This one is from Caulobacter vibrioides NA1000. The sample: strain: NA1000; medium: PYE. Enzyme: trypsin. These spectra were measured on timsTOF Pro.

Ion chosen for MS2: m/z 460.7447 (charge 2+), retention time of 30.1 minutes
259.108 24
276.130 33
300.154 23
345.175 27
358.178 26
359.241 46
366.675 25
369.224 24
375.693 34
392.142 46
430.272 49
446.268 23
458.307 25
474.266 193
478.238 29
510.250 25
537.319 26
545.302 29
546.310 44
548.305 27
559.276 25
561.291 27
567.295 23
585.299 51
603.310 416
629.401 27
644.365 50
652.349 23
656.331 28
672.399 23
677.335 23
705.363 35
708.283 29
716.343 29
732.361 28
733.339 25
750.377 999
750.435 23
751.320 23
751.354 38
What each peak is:
y3	359.241
y4	474.266
y5	603.310
y6	750.377
y6²⁺	375.693
y5-H2O	585.299
y6-H2O	732.361
int. DLA	300.154
int. FED	392.142
Top hit: AVFEDLAR, probability 99%
Chemical formula: C41H65N11O13; Calculated monoisotopic mass: 919.4763 Da; Precursor error: -1.6 ppm; Share of listed intensity explained: 67%; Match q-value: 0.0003; Measured neutral mass: 919.475 Da; Order not fixed by the main ion series: A1-V2, L6-R8